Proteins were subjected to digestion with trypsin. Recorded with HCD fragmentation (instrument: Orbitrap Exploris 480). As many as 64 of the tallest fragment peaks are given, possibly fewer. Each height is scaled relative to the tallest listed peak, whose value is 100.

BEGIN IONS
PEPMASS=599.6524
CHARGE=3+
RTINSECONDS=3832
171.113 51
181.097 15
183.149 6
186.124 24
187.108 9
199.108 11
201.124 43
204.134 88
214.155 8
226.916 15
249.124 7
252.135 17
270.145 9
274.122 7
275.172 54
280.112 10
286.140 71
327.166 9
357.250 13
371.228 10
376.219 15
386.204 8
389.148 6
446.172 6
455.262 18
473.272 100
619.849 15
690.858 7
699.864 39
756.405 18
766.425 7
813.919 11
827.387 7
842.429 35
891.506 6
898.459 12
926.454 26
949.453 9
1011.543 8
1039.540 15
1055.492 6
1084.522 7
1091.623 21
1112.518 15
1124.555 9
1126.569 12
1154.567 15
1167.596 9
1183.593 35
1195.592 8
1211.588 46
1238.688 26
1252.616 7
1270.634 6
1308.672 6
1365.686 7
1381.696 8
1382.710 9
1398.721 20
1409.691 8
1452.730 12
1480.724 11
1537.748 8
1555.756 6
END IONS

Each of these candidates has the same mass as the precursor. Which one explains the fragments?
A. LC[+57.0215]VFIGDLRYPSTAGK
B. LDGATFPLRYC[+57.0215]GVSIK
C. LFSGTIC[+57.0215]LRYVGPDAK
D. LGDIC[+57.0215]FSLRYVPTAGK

D, LGDIC[+57.0215]FSLRYVPTAGK. Ion types: b and y; matched: 5 for A, 4 for B, 1 for C and 15 for D.

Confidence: 99%
Peaks accounted for:
b(2)+: 171.11
int PT-H2O: 181.10
y(2)-H2O+: 186.12
y(2)-NH3+: 187.11
int PT: 199.11
int SL: 201.12
y(2)+: 204.13
int PTA-H2O: 252.14
int PTA: 270.15
int IC[+57.0215]: 274.12
y(3)+: 275.17
b(3)+: 286.14
int PTAG: 327.17
y(4)+: 376.22
int DIC[+57.0215]: 389.15
int GDIC[+57.0215]: 446.17
y(5)-H2O+: 455.26
y(5)+: 473.27
y(11)++: 619.85
y(12)-H2O++: 690.86
y(12)++: 699.86
y(13)++: 756.41
y(14)++: 813.92
y(15)++: 842.43
y(8)+: 891.51
y(10)+: 1091.62
y(11)+: 1238.69
y(12)-NH3+: 1381.70
y(12)-NH3+ M+1: 1382.71
y(12)+: 1398.72